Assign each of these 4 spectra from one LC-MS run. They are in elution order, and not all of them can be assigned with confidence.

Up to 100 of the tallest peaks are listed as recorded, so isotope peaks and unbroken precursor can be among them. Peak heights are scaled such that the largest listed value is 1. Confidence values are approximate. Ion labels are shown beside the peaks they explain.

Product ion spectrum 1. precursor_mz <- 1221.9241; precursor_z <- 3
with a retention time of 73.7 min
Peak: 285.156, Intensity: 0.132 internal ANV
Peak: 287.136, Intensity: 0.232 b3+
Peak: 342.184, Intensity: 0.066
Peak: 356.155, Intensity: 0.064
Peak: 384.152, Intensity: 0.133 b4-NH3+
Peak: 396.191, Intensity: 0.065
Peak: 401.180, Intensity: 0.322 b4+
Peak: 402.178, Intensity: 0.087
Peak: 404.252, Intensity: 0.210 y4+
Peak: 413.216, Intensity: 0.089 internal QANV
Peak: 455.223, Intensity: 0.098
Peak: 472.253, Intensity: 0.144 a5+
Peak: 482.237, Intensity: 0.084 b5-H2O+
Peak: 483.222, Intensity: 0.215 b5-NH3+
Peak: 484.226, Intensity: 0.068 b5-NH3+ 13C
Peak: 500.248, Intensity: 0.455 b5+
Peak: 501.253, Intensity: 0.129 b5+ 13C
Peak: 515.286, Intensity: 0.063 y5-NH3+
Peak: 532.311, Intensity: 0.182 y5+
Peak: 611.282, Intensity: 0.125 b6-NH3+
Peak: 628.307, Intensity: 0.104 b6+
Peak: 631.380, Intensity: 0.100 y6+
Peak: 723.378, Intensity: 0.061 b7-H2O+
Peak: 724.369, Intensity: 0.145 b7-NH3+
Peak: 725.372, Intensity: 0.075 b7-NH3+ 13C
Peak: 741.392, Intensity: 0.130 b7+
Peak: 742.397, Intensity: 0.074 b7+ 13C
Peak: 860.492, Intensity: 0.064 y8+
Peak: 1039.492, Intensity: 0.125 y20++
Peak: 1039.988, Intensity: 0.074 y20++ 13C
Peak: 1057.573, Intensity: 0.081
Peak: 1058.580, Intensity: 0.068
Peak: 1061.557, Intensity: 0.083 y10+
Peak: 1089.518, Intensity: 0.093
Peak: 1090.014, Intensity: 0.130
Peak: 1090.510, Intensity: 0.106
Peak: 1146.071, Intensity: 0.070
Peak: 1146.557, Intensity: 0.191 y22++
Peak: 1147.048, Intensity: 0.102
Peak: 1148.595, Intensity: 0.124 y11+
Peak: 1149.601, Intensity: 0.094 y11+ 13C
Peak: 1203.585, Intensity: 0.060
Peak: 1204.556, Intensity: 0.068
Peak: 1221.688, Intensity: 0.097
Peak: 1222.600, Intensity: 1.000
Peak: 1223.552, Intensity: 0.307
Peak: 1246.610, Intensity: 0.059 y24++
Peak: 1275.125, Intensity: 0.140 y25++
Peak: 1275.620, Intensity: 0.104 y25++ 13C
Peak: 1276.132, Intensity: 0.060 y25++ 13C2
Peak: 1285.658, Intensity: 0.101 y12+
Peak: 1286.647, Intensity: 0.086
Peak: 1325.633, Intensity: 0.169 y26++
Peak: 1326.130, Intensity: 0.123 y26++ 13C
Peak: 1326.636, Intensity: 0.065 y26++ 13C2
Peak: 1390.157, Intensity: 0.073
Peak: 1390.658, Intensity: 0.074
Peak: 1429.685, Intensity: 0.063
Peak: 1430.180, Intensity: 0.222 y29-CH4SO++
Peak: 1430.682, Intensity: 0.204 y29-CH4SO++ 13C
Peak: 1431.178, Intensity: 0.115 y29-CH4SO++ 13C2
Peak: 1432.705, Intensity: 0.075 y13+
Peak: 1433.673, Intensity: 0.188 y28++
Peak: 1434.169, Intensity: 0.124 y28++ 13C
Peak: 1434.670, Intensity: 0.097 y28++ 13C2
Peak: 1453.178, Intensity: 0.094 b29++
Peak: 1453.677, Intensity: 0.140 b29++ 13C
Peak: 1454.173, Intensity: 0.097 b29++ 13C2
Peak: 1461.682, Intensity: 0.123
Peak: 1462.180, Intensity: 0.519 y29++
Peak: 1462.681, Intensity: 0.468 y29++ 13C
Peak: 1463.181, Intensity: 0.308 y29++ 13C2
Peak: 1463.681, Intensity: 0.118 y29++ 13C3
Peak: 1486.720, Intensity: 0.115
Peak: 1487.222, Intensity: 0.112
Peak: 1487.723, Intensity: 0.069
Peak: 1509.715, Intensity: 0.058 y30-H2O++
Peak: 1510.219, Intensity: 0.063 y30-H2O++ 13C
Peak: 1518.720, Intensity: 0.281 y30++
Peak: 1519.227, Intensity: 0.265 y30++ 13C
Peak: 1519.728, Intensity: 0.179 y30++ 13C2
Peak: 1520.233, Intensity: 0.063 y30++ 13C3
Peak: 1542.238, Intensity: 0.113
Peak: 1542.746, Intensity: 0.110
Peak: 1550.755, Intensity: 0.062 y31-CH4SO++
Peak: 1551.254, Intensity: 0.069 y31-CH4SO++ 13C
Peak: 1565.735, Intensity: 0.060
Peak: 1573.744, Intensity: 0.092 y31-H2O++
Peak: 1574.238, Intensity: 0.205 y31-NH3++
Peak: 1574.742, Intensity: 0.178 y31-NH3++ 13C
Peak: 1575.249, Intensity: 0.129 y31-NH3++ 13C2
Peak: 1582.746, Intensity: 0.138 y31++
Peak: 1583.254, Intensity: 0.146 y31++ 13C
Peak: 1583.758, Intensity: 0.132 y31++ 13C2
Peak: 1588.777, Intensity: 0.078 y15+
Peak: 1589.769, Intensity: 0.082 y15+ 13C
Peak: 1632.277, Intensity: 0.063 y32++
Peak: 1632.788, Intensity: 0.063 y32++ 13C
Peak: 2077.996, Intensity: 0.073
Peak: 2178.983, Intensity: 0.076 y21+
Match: SQANVQLGSETGSILTGSQ[Deamidated]SEGVM[Oxidation]HSSNTQVQGSLK
Match confidence: 0.45
Also possible: something unlisted [0.55]

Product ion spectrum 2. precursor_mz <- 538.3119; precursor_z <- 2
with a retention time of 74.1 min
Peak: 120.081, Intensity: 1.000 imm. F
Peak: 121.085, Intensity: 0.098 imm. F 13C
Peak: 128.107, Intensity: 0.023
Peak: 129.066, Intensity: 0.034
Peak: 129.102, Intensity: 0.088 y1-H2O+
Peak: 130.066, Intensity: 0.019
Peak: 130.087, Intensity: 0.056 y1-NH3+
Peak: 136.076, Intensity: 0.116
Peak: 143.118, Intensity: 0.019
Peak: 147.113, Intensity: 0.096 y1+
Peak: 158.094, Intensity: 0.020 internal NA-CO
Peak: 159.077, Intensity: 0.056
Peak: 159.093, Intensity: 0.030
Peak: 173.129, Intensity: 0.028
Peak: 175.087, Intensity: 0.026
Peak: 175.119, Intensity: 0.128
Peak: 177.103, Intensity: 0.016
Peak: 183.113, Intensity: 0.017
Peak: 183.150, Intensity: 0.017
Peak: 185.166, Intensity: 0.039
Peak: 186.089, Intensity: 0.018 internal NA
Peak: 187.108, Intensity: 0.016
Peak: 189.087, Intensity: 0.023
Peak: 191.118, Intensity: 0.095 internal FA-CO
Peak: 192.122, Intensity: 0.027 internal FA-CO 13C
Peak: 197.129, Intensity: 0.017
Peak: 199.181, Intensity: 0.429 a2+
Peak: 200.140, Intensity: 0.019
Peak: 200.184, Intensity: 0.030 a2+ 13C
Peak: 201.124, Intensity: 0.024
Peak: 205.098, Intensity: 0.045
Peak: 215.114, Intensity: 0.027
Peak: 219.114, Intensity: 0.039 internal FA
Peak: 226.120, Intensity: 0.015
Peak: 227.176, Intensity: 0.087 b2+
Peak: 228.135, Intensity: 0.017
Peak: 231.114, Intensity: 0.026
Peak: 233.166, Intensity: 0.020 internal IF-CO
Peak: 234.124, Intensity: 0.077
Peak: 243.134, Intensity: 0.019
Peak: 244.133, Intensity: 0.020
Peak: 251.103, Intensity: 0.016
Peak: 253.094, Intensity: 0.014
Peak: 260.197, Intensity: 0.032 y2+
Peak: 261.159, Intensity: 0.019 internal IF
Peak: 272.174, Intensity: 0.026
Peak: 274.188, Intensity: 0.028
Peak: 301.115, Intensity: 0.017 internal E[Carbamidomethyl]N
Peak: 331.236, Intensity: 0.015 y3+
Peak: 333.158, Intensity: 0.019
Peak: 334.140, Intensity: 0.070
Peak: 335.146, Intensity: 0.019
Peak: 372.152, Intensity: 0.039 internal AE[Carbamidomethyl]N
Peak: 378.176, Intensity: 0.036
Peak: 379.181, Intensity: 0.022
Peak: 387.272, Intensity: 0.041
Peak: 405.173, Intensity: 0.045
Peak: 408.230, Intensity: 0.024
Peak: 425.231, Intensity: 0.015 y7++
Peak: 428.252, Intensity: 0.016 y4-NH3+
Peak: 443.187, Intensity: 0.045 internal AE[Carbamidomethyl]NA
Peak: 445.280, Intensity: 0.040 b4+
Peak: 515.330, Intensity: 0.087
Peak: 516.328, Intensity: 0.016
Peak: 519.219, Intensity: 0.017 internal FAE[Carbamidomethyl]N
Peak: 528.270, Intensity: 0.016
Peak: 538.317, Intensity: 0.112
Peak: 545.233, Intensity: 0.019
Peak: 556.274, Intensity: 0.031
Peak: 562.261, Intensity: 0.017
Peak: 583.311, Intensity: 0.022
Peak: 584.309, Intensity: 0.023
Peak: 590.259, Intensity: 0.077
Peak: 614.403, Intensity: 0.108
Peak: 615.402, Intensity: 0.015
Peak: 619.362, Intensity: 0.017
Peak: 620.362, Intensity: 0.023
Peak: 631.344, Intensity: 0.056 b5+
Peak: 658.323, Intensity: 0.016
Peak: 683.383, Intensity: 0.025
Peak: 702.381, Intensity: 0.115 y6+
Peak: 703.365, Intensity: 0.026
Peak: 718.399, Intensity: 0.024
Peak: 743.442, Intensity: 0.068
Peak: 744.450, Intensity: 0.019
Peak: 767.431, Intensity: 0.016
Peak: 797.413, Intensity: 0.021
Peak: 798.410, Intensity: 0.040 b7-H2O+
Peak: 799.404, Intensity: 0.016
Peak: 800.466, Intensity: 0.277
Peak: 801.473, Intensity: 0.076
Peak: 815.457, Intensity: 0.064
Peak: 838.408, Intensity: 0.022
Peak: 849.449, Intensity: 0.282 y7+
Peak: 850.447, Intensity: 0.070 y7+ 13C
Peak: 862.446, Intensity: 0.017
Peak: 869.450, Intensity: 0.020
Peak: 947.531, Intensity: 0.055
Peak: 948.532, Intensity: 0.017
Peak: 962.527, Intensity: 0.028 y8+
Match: LIFAE[Carbamidomethyl]NAIK
Match confidence: 0.75
Also possible: something unlisted [0.25]

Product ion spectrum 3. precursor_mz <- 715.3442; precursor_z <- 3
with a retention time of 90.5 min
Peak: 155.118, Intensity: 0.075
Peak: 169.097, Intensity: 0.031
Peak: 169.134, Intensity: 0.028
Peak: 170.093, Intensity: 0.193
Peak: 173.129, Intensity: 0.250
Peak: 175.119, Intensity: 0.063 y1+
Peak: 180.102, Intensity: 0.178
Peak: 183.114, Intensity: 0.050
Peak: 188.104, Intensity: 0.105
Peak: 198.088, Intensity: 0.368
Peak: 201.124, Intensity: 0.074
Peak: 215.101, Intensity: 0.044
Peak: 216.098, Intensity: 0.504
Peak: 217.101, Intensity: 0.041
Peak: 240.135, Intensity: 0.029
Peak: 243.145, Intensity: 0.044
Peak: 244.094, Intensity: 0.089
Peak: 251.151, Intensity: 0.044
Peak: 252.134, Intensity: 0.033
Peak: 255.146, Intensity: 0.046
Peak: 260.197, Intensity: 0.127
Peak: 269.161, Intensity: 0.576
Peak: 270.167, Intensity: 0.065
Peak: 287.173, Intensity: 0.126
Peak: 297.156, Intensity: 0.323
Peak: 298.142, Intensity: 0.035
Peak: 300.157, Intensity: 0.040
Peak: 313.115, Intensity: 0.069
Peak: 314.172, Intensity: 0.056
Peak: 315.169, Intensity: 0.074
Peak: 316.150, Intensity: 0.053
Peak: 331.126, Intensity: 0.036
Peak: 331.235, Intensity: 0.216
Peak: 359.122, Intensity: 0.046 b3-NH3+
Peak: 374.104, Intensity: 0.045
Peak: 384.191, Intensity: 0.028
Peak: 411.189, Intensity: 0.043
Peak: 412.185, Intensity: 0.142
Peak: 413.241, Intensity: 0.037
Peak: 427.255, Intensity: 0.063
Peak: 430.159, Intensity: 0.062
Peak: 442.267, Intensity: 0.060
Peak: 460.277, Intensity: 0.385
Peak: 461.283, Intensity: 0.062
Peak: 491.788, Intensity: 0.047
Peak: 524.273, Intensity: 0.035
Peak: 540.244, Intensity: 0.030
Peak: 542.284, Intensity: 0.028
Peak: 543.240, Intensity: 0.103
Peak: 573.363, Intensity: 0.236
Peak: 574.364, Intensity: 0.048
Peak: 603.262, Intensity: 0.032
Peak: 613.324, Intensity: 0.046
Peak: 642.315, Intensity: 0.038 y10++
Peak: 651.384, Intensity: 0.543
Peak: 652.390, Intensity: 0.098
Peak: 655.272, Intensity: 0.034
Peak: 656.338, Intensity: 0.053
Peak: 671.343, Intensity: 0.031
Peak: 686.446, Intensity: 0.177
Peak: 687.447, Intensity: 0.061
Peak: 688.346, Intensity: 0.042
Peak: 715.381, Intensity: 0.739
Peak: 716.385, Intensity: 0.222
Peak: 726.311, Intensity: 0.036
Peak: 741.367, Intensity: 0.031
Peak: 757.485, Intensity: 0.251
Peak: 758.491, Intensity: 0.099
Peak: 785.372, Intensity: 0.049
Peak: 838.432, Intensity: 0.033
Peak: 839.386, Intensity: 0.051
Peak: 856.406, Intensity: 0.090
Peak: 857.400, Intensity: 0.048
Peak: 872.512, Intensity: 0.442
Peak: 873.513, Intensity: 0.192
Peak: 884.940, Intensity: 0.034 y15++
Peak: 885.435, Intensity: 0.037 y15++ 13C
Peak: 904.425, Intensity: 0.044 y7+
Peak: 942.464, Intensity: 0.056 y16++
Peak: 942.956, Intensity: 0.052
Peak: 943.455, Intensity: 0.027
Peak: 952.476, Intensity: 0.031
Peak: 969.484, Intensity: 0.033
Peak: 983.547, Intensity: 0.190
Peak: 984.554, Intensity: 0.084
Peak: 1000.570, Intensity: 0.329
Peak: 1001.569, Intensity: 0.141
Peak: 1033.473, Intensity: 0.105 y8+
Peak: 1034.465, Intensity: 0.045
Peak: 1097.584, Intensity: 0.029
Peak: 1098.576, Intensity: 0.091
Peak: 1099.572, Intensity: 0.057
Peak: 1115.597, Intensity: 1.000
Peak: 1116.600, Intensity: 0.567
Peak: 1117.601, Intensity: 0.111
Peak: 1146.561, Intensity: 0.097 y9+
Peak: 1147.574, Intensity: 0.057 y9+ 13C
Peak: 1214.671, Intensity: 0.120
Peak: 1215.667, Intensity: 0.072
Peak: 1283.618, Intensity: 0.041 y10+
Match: IM[Oxidation]N[Deamidated]GLSDLHLEMNNLQER
Match confidence: 0.50
Also possible: something unlisted [0.50]

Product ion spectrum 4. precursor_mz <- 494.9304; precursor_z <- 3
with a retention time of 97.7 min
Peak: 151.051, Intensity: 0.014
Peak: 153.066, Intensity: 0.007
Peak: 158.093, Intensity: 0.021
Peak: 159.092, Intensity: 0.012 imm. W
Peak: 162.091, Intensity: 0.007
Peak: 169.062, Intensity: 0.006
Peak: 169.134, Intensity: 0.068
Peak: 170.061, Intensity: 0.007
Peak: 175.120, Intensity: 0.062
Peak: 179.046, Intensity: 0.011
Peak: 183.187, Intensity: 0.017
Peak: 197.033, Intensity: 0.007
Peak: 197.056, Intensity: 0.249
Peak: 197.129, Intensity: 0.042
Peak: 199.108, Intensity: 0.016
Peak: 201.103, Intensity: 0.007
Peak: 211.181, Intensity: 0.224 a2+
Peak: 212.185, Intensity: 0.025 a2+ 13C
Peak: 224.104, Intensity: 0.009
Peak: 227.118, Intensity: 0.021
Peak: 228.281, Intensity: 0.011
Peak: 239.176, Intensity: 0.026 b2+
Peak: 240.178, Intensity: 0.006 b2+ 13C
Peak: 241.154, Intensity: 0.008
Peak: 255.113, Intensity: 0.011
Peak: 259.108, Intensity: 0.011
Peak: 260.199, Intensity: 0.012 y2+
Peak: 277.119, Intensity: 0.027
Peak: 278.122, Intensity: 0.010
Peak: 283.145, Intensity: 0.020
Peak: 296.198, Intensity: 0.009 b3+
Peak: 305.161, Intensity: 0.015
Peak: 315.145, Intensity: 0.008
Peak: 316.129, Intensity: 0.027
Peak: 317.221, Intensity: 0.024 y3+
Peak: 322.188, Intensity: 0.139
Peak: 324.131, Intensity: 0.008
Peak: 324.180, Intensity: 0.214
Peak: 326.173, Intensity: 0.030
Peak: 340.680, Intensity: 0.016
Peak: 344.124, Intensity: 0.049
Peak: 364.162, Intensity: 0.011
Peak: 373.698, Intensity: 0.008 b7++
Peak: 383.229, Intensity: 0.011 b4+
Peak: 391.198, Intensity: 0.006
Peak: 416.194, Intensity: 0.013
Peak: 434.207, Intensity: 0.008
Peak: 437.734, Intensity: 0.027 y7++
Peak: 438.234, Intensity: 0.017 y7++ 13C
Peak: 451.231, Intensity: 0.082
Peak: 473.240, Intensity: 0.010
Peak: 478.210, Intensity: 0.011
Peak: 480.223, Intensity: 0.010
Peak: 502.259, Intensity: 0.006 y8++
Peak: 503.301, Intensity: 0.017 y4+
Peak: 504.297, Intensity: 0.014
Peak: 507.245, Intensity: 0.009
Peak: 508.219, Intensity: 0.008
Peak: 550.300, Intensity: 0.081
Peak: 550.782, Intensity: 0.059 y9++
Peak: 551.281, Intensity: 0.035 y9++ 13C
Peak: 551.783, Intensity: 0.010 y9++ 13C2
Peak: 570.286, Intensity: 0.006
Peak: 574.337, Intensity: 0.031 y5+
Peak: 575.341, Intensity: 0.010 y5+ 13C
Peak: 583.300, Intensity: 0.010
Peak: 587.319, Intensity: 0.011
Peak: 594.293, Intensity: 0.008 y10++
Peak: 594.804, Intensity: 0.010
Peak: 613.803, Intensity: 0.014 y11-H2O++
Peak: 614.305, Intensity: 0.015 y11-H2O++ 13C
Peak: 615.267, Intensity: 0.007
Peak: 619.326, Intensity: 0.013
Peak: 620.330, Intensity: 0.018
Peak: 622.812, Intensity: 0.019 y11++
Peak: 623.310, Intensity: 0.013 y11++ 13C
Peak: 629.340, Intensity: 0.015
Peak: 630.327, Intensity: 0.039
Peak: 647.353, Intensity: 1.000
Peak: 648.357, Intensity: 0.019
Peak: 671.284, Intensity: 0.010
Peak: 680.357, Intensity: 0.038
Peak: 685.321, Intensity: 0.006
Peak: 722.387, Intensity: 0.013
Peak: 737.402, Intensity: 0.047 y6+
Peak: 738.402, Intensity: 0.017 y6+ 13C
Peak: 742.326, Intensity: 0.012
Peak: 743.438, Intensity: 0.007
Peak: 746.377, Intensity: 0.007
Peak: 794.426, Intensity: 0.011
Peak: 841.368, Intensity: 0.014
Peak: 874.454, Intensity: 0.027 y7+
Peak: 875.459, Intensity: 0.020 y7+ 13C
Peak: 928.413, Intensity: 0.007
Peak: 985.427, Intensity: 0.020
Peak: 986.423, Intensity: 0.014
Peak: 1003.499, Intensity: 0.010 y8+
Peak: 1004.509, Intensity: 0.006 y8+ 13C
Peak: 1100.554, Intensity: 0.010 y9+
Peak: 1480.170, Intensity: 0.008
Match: [Delta:H(2)C(2)]-VIGSPEHYAWGIK
Match confidence: 0.70
Also possible: something unlisted [0.30]

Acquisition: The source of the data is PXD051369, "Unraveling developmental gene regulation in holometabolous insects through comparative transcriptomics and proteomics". The origin of the sample is Bombyx mori. Sample conditions: material: whole animal; time: pupa, day 3 post-pupation; stage: pupa. Peptides were produced with trypsin as the protease. MS2 spectra: HCD, acquired on Orbitrap Exploris 480.